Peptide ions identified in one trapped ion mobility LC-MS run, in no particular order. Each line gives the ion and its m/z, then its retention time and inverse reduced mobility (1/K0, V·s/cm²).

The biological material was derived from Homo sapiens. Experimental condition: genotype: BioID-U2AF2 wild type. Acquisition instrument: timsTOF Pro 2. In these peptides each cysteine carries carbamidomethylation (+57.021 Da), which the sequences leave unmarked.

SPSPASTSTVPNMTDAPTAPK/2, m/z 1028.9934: 55.2 min, 1/K0 1.226
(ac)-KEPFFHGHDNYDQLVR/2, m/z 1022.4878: 60.0 min, 1/K0 1.187
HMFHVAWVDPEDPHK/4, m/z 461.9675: 55.9 min, 1/K0 0.841
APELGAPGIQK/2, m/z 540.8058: 45.4 min, 1/K0 0.898
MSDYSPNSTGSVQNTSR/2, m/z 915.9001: 34.6 min, 1/K0 1.109
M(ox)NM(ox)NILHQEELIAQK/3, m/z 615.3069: 54.0 min, 1/K0 0.924
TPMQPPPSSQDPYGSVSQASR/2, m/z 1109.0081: 52.5 min, 1/K0 1.212
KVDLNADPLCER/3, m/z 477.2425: 51.4 min, 1/K0 0.784
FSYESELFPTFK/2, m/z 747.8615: 83.8 min, 1/K0 1.026
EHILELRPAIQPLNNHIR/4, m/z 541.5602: 60.2 min, 1/K0 0.883
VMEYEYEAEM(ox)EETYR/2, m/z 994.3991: 57.4 min, 1/K0 1.151
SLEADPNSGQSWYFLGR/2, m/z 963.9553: 79.0 min, 1/K0 1.190
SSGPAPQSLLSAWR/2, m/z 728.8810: 75.1 min, 1/K0 0.989
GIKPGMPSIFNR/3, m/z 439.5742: 59.5 min, 1/K0 0.723
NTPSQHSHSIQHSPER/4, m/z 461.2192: 20.7 min, 1/K0 0.778
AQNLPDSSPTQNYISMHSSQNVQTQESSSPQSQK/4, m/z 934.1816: 54.6 min, 1/K0 1.108
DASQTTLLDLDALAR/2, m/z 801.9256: 87.9 min, 1/K0 1.066
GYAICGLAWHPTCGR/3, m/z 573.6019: 62.5 min, 1/K0 0.907
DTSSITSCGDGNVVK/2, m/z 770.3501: 42.3 min, 1/K0 1.033
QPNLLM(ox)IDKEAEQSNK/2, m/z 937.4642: 53.4 min, 1/K0 1.182
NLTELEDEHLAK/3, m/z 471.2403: 49.7 min, 1/K0 0.813
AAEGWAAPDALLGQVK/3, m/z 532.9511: 79.1 min, 1/K0 0.867
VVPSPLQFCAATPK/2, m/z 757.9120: 68.4 min, 1/K0 1.048
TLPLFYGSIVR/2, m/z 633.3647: 82.8 min, 1/K0 0.956
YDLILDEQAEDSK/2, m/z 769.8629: 62.2 min, 1/K0 1.048
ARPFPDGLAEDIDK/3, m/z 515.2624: 60.7 min, 1/K0 0.781
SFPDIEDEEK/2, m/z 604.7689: 55.1 min, 1/K0 0.943
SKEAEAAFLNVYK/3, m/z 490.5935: 56.4 min, 1/K0 0.839
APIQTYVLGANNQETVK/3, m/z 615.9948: 61.1 min, 1/K0 0.938
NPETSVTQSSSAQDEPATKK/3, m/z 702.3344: 27.2 min, 1/K0 0.944
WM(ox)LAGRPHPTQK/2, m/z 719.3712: 28.7 min, 1/K0 0.997
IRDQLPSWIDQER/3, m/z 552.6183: 61.7 min, 1/K0 0.818
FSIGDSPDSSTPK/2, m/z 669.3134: 48.3 min, 1/K0 0.992
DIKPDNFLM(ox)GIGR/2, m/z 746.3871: 71.1 min, 1/K0 1.019
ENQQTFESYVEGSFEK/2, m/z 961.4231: 73.3 min, 1/K0 1.144
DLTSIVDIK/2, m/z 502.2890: 74.0 min, 1/K0 0.858
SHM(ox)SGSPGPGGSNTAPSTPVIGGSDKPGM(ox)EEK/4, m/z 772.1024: 38.1 min, 1/K0 1.012
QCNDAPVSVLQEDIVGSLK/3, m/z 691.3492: 89.3 min, 1/K0 0.961
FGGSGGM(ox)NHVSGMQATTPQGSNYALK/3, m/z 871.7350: 49.9 min, 1/K0 0.985
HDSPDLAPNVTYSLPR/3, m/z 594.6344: 62.0 min, 1/K0 0.947
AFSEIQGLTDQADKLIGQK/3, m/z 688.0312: 81.6 min, 1/K0 0.913
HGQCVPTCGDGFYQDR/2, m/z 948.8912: 41.6 min, 1/K0 1.127
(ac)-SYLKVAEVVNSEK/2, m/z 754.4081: 81.2 min, 1/K0 1.032
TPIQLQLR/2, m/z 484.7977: 57.1 min, 1/K0 0.875